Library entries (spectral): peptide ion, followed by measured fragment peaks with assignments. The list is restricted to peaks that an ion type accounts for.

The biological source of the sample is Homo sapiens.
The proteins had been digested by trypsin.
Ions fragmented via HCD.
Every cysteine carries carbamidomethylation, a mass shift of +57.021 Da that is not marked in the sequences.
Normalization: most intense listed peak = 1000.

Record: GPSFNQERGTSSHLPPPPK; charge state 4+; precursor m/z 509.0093
110.071		648 imm(H)
120.081		189 imm(F)
127.086		763 a2+
129.102		188 y1-H2O+
130.086		87 y1-NH3+
147.112		239 y1+
155.081		434 b2+
167.117		85 internal PP-CO
189.087		44 internal TS
195.113		82 internal PP
207.113		165 internal SF-CO
235.109		59 internal SF
242.114		132 b3+
244.166		321 y2+
258.109		54 internal QE
268.166		551 y5++
341.218		400 y3+
393.240		62 y7++
438.270		440 y4+
462.549		108 b13+++
494.753		158 y18++++
495.002		145 y18++++ isotope
500.243		91 b14+++
532.597		135 b15+++
535.323		1000 y5+
548.959		93 y15+++
597.976		203 y16+++
616.276		274 b12-NH3++
626.986		440 y17+++
627.321		562 y17+++ isotope
684.320		87 b13-H2O++
693.309		222 b13++
822.925		167 y15++
Certainty: 99%

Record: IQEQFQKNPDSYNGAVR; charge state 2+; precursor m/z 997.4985
175.120		243 y1+
225.125		60 b2-NH3+
242.151		288 b2+
257.162		32 y2-NH3+
258.109		116 internal QE
274.190		28 y2+
276.137		95 internal QF
371.195		131 b3+
386.170		59 internal QEQ
402.250		90 y4+
404.194		28 internal QFQ
499.254		137 b4+
516.295		61 y5+
533.238		33 internal QEQF
618.328		65 a5+
629.299		33 b5-NH3+
646.326		148 b5+
679.353		66 y6+
757.357		36 b6-NH3+
766.388		426 y7+
803.891		75 y14-NH3++
812.403		97 y14++
876.923		197 y15++
902.483		101 b7+
932.440		56 y16-NH3++
940.951		31 y16++
961.442		30 y9-NH3+
978.469		1000 y9+
988.492		80 prec-H2O++
988.984		339 prec-NH3++
1016.521		297 b8+
1092.514		746 y10+
1220.609		298 y11+
1228.605		96 b10+
1331.639		68 y12-NH3+
1348.670		217 y12+
1349.674		231 y12+ isotope
1495.735		151 y13+
1496.741		153 y13+ isotope
1752.827		33 y15+
Certainty: 99%